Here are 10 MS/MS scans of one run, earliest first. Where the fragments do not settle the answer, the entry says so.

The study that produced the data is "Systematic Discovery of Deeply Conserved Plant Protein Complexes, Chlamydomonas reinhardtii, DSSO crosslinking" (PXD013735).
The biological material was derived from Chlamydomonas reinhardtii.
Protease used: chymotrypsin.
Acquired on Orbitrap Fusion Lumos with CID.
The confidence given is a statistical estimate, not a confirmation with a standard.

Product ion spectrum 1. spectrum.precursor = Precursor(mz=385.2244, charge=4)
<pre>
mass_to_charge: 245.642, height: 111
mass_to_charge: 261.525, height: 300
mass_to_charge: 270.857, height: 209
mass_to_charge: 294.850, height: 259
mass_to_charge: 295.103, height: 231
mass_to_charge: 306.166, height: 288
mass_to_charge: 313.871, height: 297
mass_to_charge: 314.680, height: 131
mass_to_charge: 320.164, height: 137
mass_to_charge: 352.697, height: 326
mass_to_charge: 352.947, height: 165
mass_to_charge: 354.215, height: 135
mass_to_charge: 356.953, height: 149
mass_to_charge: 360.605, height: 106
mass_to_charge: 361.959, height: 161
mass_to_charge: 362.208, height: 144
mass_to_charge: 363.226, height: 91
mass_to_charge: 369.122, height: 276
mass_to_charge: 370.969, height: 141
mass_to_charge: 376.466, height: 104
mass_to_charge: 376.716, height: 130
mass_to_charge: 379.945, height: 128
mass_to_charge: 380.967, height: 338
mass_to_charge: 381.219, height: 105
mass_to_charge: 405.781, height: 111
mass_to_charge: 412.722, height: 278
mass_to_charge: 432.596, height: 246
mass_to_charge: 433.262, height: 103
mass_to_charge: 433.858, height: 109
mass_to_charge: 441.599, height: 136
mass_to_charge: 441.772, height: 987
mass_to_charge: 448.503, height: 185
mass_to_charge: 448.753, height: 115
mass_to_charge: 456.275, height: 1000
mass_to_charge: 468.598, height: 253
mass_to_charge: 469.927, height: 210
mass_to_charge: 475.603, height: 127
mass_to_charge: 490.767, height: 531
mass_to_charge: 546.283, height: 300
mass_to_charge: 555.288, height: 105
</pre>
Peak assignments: y8++ 441.772, y8+++ 294.850, y12+++ 432.596, y13+++ 456.275, y14++++ 370.969, y8-NH3++ 433.262, b7-NH3++ 320.164, precursor-NH3++++ 380.967, precursor-NH3++++ M+1 381.219
Peptide: GNASRGLPGARRRGL - 0.40

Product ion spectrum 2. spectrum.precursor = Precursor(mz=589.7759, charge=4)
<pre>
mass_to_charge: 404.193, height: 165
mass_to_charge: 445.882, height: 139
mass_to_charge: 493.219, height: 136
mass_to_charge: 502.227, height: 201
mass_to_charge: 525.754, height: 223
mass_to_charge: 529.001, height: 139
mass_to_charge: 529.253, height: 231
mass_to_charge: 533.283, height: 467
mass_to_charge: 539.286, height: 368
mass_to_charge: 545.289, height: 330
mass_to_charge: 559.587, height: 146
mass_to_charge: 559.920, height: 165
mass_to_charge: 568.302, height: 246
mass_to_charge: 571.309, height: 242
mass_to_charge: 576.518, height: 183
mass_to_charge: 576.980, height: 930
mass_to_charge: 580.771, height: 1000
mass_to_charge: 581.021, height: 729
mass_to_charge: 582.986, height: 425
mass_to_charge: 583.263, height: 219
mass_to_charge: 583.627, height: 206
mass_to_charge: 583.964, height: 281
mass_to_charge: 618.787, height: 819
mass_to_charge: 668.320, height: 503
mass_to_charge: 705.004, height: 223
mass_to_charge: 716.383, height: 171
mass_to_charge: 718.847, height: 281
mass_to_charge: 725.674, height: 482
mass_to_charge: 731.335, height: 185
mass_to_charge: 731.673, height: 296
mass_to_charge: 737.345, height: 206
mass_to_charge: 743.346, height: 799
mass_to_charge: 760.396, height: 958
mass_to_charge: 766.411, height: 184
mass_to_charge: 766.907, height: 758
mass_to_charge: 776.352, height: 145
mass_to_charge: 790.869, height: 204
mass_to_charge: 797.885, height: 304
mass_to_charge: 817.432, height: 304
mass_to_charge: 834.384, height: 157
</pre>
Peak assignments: y6++ 404.193, y8++ 525.754, y9++ 583.263, y10++ 618.787, y11++ 668.320, y11+++ 445.882, y12++ 718.847, y14++ 790.869, y15++ 834.384, y19+++ 705.004, y19++++ 529.001, y20+++ 743.346, b8 776.352, b21+++ 725.674, b11-H2O++ 502.227, y19++++ M+1 529.253
Peptide: GADTRSTSGSTVADKN(+0.98)C(+57.02)SKIHY - 0.95
Modified residues: deamidation on N16 and carbamidomethylation on C17
Chemical formula: C95H154N30O38S
Protein match: Proteasome subunit beta (CHLRE_10g424400v5, A8ICB3)
Order not shown by the fragments: G1-A2, T4-T7, G9-S10, K15-N16, C17-H21

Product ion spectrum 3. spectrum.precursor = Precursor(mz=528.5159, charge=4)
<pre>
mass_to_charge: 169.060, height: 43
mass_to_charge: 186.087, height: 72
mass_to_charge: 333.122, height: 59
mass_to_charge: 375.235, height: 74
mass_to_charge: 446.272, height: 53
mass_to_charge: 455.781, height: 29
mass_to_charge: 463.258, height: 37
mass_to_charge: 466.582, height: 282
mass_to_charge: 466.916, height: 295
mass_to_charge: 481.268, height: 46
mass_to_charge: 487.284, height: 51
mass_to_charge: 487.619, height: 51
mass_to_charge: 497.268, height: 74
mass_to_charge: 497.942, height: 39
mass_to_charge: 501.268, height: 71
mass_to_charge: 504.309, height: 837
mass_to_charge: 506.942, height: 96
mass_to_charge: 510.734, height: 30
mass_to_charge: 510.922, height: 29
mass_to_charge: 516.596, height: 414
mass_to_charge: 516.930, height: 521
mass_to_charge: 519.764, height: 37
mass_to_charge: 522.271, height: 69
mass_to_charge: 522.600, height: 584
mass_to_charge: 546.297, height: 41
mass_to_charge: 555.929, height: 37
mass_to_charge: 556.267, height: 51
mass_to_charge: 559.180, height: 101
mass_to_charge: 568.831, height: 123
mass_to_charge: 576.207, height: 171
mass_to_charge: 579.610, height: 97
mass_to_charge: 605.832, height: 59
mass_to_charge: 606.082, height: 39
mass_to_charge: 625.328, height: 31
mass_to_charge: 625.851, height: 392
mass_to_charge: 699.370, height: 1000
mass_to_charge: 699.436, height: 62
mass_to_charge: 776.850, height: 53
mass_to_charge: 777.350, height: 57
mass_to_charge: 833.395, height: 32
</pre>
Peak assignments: y3 375.235, y4 446.272, y10++ 546.297, b8++ 510.734, b13++ 776.850, b14++ 833.395, b14+++ 555.929, b15+++ 579.610, b14+++ M+1 556.267, b13++ M+1 777.350
Peptide: KQVEEYNEAM(+15.99)KGEIAVTR - 0.40

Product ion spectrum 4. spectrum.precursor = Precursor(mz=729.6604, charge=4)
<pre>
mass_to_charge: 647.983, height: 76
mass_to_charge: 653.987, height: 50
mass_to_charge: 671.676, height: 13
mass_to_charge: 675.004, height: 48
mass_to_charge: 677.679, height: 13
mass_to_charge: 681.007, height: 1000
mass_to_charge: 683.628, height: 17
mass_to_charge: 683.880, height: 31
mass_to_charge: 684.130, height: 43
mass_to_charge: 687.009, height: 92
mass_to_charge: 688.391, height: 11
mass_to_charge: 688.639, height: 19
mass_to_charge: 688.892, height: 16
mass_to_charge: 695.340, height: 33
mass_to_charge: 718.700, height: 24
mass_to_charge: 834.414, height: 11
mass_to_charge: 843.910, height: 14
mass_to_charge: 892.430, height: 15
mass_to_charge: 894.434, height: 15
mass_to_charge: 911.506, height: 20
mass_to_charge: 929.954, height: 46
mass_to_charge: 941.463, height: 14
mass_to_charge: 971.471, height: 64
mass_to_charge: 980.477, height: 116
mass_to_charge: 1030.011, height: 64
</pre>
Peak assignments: y16++ 834.414, y18++ 941.463, y26++++ 683.628, y26++++ M+1 683.880, y26++++ M+2 684.130
Peptide: ALPKKAKVVVVDGDTDGKSKTGAKEVQF - 0.60

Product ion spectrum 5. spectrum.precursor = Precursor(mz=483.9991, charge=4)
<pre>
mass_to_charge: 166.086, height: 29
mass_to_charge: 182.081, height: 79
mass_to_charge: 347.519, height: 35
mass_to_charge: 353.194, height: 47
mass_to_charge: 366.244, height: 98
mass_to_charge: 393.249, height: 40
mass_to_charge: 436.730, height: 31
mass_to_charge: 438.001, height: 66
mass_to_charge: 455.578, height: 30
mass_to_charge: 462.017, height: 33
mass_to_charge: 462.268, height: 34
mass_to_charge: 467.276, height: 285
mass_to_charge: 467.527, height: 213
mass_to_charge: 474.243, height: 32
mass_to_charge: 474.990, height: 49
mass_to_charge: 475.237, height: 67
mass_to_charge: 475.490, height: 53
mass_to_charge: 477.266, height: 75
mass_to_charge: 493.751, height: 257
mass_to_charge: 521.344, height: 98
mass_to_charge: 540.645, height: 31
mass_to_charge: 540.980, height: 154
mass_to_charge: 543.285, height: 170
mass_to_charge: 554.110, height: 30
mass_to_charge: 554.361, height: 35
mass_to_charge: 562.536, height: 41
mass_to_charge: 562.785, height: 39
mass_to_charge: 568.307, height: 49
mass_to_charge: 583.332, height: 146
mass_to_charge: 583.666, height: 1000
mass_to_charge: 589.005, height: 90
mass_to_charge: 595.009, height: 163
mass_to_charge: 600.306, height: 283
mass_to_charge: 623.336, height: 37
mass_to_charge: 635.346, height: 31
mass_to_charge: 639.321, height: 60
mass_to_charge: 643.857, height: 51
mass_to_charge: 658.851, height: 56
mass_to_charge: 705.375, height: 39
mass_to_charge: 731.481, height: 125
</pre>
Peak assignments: nothing assigned
Peptide: not identified

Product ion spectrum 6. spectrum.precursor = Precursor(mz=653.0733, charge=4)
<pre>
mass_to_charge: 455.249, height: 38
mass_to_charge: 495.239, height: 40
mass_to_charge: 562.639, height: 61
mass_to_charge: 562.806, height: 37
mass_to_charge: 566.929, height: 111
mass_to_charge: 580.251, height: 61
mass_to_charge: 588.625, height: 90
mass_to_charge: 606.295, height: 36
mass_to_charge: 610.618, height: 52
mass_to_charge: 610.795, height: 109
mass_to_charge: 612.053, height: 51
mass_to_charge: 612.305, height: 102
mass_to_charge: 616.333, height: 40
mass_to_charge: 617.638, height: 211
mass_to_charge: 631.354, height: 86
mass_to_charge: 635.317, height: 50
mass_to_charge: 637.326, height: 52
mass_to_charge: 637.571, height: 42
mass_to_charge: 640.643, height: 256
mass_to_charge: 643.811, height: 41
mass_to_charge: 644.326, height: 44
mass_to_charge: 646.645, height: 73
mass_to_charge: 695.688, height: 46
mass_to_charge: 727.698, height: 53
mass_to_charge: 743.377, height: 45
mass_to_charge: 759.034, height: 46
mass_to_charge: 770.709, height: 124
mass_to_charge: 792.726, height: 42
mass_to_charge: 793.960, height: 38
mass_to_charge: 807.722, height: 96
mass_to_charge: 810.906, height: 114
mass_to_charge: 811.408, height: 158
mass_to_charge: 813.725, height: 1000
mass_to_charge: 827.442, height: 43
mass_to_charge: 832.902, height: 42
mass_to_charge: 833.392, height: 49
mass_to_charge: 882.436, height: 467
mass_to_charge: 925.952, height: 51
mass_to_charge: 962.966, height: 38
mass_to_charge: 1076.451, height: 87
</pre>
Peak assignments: y14++ 810.906, y19+++ 727.698, y20+++ 770.709, y21+++ 813.725, y22++++ 635.317, b9++ 495.239, b20+++ 743.377, y14++ M+1 811.408
Peptide: AVEETRM(+15.99)GVAEDKVVKNHFASEF - 0.75

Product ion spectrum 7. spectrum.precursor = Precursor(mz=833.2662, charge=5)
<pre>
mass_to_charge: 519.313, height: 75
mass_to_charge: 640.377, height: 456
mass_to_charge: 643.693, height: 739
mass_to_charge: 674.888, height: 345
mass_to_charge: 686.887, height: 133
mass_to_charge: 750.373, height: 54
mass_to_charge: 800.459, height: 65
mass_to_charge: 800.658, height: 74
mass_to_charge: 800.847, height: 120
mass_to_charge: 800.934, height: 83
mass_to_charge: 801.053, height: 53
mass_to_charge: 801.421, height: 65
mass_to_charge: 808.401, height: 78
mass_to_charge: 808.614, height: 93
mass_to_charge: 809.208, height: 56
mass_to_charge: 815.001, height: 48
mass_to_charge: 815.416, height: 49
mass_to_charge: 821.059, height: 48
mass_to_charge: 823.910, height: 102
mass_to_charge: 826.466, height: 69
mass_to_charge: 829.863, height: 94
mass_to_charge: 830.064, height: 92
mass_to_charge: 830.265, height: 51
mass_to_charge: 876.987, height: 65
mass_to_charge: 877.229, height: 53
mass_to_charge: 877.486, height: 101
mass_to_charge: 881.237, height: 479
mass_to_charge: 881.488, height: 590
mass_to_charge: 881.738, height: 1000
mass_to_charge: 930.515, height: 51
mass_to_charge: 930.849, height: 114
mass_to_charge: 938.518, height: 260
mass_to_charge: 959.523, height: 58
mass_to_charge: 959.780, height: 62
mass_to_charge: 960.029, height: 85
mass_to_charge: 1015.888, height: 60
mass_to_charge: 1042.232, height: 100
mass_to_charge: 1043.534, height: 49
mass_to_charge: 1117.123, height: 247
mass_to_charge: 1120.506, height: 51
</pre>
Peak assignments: y13++ 686.887, y18+++ 643.693, y27+++ 938.518, y30+++ 1042.232, b6 640.377, b10++ 519.313, b13++ 674.888, b22++ 1117.123, b27+++ 930.515, b28+++ 959.523, b27+++ M+1 930.849
Peptide: LGRVVDGLARPVDGKGAVQTKDSRAIESPAPGIVARRSVY via the M+1 peak - 0.60

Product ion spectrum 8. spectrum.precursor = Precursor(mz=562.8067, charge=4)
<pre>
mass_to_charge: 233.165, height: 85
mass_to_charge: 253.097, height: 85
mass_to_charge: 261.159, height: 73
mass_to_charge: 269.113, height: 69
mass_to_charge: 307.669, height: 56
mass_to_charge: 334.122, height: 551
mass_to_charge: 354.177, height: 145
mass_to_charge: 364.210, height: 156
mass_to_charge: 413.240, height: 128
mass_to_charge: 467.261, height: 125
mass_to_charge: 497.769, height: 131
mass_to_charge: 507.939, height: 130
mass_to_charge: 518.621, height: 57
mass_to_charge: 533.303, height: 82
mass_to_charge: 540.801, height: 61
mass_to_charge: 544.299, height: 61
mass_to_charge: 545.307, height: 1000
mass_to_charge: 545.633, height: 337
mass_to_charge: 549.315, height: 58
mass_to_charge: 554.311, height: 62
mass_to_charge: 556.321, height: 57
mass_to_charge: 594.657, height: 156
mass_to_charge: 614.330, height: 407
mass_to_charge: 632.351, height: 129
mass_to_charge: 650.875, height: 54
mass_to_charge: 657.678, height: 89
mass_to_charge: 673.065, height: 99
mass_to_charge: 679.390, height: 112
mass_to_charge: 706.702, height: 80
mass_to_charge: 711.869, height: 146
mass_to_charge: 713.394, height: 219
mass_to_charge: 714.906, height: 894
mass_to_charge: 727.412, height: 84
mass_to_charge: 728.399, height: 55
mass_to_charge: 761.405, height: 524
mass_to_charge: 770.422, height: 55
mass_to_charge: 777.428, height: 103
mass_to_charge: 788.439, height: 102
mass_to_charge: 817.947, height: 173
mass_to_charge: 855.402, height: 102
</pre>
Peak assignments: y3 354.177, y4 467.261, y5 614.330, y5++ 307.669, y6 727.412, y6++ 364.210, b14++ 711.869, b15++ 761.405, b15+++ 507.939, b16++ 817.947, b16+++ 545.633, b17+++ 594.657, b18+++ 632.351
Peptide: AGRVEQGVVKPGDEVIFLPTH - 0.90
Modified residues: none
Chemical formula: C101H162N28O30
Specificity: one end was not made by the enzyme
Order not shown by the fragments: A1-E14, P19-H21

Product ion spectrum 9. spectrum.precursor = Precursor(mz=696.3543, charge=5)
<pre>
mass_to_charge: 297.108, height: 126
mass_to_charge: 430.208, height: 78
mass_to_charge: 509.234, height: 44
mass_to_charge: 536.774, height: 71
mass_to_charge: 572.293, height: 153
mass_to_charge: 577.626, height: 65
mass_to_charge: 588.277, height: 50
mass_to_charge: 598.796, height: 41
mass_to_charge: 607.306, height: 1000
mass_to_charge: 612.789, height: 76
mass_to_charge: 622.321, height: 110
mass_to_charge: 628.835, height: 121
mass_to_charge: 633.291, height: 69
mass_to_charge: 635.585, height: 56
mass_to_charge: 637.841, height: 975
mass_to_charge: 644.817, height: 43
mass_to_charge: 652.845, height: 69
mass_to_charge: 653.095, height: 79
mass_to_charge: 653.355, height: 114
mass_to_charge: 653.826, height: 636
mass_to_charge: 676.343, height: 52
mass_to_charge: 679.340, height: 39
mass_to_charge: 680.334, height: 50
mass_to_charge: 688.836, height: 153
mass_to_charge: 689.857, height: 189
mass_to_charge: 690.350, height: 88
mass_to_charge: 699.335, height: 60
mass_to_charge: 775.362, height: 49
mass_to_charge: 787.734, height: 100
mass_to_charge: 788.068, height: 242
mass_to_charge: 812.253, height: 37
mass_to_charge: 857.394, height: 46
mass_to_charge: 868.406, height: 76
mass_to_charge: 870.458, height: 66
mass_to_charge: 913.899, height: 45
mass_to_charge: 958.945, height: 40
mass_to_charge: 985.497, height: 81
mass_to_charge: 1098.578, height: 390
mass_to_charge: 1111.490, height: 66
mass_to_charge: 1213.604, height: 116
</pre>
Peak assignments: nothing assigned
Peptide: no peptide assigned

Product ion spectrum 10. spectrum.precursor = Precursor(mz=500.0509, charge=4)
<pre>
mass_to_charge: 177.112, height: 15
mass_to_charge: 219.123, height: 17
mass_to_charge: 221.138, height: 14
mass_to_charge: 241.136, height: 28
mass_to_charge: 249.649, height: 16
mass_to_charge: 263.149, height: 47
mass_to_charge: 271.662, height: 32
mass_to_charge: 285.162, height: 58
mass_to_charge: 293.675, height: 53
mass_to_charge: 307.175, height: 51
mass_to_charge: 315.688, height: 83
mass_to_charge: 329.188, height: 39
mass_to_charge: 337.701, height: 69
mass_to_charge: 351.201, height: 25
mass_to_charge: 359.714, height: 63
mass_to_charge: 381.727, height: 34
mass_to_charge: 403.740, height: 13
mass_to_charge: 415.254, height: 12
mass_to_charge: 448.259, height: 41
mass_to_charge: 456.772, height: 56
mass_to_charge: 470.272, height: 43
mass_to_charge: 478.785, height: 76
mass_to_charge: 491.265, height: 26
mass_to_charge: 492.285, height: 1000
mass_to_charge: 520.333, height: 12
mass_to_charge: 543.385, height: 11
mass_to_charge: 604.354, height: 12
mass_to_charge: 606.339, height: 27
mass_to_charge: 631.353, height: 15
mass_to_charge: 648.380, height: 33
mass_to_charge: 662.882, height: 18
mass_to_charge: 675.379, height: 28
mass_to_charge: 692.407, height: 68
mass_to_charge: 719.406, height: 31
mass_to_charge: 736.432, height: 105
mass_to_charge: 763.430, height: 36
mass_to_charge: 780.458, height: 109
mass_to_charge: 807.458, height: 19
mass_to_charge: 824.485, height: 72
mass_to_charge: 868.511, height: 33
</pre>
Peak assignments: y5 543.385, b8++ 456.772, b11++ 606.339, b12++ 662.882, b8-NH3++ 448.259
Peptide: KLNELSAREAVIEAVKIL via the M+1 peak - 0.60